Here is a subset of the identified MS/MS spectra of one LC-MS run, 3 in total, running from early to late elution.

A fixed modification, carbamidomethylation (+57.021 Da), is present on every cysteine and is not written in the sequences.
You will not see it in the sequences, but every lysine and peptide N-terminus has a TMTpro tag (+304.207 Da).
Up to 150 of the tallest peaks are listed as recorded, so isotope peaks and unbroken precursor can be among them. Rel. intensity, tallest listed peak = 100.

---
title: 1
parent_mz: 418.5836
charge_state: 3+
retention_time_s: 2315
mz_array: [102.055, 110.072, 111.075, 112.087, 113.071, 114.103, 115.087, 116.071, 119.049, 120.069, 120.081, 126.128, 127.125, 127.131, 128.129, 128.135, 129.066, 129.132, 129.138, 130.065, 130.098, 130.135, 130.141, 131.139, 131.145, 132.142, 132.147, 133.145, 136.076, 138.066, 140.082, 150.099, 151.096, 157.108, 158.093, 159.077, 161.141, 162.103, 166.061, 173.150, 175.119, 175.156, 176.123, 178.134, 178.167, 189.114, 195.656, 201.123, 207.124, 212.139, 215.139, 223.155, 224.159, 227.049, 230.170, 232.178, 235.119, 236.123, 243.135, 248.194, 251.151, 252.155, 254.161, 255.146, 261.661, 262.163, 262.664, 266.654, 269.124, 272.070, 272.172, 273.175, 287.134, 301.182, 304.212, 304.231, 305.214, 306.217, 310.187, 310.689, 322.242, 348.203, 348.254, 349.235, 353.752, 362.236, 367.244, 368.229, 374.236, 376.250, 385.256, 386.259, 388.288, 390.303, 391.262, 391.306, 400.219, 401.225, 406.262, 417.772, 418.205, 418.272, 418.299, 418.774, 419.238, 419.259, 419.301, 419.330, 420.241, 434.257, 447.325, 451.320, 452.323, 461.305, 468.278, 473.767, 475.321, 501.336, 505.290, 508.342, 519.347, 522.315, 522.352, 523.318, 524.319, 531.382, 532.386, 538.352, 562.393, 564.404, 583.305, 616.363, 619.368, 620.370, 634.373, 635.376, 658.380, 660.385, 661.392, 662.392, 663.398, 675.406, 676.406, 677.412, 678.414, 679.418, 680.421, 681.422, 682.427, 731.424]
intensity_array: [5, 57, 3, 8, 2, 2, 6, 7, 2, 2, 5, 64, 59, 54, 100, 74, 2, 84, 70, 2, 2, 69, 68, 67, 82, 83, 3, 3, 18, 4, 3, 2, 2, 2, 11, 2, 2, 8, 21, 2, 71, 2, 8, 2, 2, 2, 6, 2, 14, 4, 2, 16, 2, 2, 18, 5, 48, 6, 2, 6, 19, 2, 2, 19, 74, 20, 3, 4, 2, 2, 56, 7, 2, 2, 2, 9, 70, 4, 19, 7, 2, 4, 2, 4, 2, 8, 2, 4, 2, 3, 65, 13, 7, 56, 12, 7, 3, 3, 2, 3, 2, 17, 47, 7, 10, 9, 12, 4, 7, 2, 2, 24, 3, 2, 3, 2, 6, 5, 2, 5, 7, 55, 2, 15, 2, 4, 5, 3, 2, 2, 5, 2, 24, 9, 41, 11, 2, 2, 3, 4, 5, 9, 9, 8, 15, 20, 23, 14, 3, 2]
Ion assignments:
- 175.12: y1
- 272.17: y2
- 385.26: y3
- 522.32: y4
- 261.66: y4++
- 619.37: y5
- 310.19: y5++
- 519.35: b2
- 634.37: b3
- 731.42: b4
- 157.11: y1-H2O
- 158.09: y1-NH3
- 254.16: y2-H2O
- 255.15: y2-NH3
- 367.24: y3-H2O
- 368.23: y3-NH3
- 505.29: y4-NH3
- 501.34: b2-H2O
- 616.36: b3-H2O
- 390.30: a1
- 207.12: internal-PH-CO
- 223.16: internal-HL-CO
- 235.12: internal-PH
- 251.15: internal-HL
- 348.20: internal-PHL
- 110.07: imm. H
- 112.09: imm. R-NH3
- 305.21: intact tag
- 126.13: reporter ion
- 127.13: reporter ion
- 127.13: reporter ion
- 128.13: reporter ion
- 128.14: reporter ion
- 129.13: reporter ion
- 129.14: reporter ion
- 130.14: reporter ion
- 130.14: reporter ion
- 131.14: reporter ion
- 131.15: reporter ion
- 132.14: reporter ion
- 132.15: reporter ion
- 133.15: reporter ion
- 111.08: imm. H M+1
- 176.12: y1 M+1
- 224.16: internal-HL-CO M+1
- 236.12: internal-PH M+1
- 252.16: internal-HL M+1
- 262.16: y4++ M+1
- 262.66: y4++ M+2
- 273.18: y2 M+1
- 306.22: intact tag M+1
- 310.69: y5++ M+1
- 386.26: y3 M+1
- 391.31: a1 M+1
- 523.32: y4 M+1
- 524.32: y4 M+2
- 620.37: y5 M+1
- 635.38: b3 M+1
Leading candidate: ITDPHLPR picked at isotope +1 [0.99]
Cleavages seen: 6 of 7
Precursor neutral mass: 1252.729 Da (M+1 peak)

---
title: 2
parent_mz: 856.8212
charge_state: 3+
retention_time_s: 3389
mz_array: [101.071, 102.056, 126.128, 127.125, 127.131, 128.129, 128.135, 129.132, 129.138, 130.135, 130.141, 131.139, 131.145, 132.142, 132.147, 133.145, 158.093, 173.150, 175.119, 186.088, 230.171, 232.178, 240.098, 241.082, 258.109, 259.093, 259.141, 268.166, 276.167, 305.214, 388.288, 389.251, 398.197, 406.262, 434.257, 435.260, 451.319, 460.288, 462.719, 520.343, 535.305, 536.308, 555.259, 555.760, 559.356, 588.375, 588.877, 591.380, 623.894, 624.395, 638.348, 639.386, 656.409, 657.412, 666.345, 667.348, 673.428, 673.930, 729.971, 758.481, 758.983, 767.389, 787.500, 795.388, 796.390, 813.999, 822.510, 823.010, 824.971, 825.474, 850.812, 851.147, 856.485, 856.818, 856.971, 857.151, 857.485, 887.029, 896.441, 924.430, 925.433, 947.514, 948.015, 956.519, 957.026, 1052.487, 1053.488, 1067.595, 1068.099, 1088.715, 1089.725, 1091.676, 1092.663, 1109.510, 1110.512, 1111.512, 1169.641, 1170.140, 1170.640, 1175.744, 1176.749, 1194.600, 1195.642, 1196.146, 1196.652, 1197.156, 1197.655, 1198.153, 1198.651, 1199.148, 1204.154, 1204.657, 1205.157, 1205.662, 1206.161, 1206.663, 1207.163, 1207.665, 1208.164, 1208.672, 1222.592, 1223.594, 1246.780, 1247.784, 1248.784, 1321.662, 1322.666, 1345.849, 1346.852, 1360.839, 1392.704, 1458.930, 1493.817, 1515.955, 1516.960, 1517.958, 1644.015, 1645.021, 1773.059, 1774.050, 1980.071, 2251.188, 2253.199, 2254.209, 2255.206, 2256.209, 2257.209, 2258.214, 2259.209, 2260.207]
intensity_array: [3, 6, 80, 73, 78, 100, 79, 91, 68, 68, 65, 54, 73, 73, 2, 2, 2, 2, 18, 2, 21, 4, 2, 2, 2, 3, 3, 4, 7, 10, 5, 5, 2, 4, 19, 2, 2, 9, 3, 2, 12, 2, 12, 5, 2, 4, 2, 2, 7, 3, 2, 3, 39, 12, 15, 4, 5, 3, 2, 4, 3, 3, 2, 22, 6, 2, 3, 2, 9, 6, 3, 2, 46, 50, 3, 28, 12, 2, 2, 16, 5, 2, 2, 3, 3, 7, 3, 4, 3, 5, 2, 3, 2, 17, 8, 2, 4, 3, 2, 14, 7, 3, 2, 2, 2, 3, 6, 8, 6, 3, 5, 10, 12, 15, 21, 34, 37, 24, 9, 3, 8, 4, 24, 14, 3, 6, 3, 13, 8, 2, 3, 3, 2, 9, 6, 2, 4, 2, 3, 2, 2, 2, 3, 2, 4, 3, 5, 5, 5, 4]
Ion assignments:
- 175.12: y1
- 276.17: y2
- 389.25: y3
- 460.29: y4
- 559.36: y5
- 656.41: y6
- 1088.72: y7
- 1175.74: y8
- 588.38: y8++
- 1246.78: y9
- 623.89: y9++
- 1345.85: y10
- 673.43: y10++
- 1458.93: y11
- 729.97: y11++
- 1515.96: y12
- 758.48: y12++
- 1644.02: y13
- 822.51: y13++
- 1773.06: y14
- 887.03: y14++
- 1067.60: y17++
- 434.26: b1
- 535.31: b2
- 666.35: b3
- 795.39: b4
- 924.43: b5
- 1052.49: b6
- 1109.51: b7
- 1222.59: b8
- 1321.66: b9
- 1392.70: b10
- 956.52: b12++
- 158.09: y1-NH3
- 259.14: y2-NH3
- 639.39: y6-NH3
- 814.00: y13-NH3++
- 947.51: b12-H2O++
- 406.26: a1
- 638.35: a3
- 767.39: a4
- 896.44: a5
- 1194.60: a8
- 850.81: precursor-NH3+++
- 856.49: precursor+++
- 186.09: internal-QG
- 240.10: internal-EQ-H2O
- 241.08: internal-EE-H2O
- 258.11: internal-EQ
- 259.09: internal-EE
- 268.17: internal-PVA
- 520.34: internal-SK
- 591.38: internal-ASK
- 101.07: imm. Q
- 102.06: imm. E
- 305.21: intact tag
- 126.13: reporter ion
- 127.13: reporter ion
- 127.13: reporter ion
- 128.13: reporter ion
- 128.14: reporter ion
- 129.13: reporter ion
- 129.14: reporter ion
- 130.14: reporter ion
- 130.14: reporter ion
- 131.14: reporter ion
- 131.15: reporter ion
- 132.14: reporter ion
- 132.15: reporter ion
- 133.15: reporter ion
- 435.26: b1 M+1
- 536.31: b2 M+1
- 588.88: y8++ M+1
- 624.40: y9++ M+1
- 657.41: y6 M+1
- 667.35: b3 M+1
- 673.93: y10++ M+1
- 758.98: y12++ M+1
- 796.39: b4 M+1
- 823.01: y13++ M+1
- 851.15: precursor-NH3+++ M+1
- 856.82: precursor+++ M+1
- 857.15: precursor+++ M+2
- 857.49: precursor+++ M+3
- 925.43: b5 M+1
- 948.02: b12-H2O++ M+1
- 957.03: b12++ M+1
- 1053.49: b6 M+1
- 1068.10: y17++ M+1
- 1089.73: y7 M+1
- 1110.51: b7 M+1
- 1111.51: b7 M+2
- 1176.75: y8 M+1
- 1223.59: b8 M+1
- 1247.78: y9 M+1
- 1248.78: y9 M+2
- 1322.67: b9 M+1
- 1346.85: y10 M+1
- 1516.96: y12 M+1
- 1517.96: y12 M+2
- 1645.02: y13 M+1
- 1774.05: y14 M+1
Leading candidate: ETMEEQGLVASKPVAITR picked at isotope +1 [0.99]
Cleavages seen: 17 of 17
Precursor neutral mass: 2567.442 Da (M+1 peak)

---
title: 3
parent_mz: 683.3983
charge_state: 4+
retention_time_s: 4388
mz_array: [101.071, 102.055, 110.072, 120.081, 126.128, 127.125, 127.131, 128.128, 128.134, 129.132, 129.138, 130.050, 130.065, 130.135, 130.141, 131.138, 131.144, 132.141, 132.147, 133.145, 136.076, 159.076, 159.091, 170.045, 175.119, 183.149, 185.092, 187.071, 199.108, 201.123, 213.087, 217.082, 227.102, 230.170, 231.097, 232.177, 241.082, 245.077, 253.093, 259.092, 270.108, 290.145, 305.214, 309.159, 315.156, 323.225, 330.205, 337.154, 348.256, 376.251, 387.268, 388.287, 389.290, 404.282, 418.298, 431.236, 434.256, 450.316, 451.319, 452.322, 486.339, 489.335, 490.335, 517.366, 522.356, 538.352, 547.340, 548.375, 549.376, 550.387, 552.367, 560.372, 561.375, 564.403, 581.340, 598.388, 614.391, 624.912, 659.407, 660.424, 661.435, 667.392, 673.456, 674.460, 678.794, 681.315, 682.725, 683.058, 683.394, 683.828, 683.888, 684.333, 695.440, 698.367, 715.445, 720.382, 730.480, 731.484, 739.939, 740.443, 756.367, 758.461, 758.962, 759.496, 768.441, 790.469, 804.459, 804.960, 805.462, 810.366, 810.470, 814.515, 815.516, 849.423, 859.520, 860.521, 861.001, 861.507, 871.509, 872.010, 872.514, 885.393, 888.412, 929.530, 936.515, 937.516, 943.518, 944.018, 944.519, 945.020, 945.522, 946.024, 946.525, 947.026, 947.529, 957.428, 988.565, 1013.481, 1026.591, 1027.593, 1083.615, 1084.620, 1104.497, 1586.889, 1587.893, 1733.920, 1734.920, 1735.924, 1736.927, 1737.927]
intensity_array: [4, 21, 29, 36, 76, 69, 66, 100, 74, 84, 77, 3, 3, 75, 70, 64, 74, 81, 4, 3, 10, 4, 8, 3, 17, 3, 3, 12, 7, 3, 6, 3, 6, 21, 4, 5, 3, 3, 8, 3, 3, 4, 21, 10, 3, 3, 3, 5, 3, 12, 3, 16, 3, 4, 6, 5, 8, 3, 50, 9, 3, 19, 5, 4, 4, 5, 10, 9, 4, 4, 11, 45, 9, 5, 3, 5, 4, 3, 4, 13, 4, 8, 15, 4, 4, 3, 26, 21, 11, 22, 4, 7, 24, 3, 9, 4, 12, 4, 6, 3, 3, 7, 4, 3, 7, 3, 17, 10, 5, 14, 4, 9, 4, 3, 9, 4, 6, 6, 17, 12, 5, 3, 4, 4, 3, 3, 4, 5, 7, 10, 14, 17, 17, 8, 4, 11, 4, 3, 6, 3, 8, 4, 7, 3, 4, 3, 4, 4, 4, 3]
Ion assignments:
- 175.12: y1
- 387.27: y3
- 486.34: y4
- 614.39: y5
- 715.45: y6
- 814.52: y7
- 1026.59: y9
- 1083.62: y10
- 758.46: y11++
- 871.51: y13++
- 581.34: y13+++
- 376.25: b1
- 489.34: b2
- 560.37: b3
- 673.46: b4
- 730.48: b5
- 859.52: b6
- 988.57: b7
- 348.26: a1
- 270.11: internal-GPD
- 659.41: internal-PEK
- 101.07: imm. Q
- 102.06: imm. E
- 305.21: intact tag
- 126.13: reporter ion
- 127.13: reporter ion
- 127.13: reporter ion
- 128.13: reporter ion
- 128.13: reporter ion
- 129.13: reporter ion
- 129.14: reporter ion
- 130.14: reporter ion
- 130.14: reporter ion
- 131.14: reporter ion
- 131.14: reporter ion
- 132.14: reporter ion
- 132.15: reporter ion
- 133.15: reporter ion
- 490.34: b2 M+1
- 561.38: b3 M+1
- 674.46: b4 M+1
- 731.48: b5 M+1
- 758.96: y11++ M+1
- 815.52: y7 M+1
- 860.52: b6 M+1
- 872.01: y13++ M+1
- 872.51: y13++ M+2
- 1027.59: y9 M+1
- 1084.62: y10 M+1
Leading candidate: ALALGEEPEKGPDVTQVLVR picked at isotope +1 [0.99]
Cleavages seen: 16 of 19
Precursor neutral mass: 2729.564 Da (M+1 peak)

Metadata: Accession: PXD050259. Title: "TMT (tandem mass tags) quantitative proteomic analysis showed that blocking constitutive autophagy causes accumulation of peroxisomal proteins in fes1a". Organism of origin: Arabidopsis thaliana. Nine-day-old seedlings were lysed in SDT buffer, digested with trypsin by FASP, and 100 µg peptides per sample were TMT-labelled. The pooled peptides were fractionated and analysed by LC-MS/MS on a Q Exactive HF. Conditions of this sample: material: seedlings; medium: MS solid medium. The peptides result from digestion with trypsin. Spectra from Q Exactive HF, fragmentation method HCD.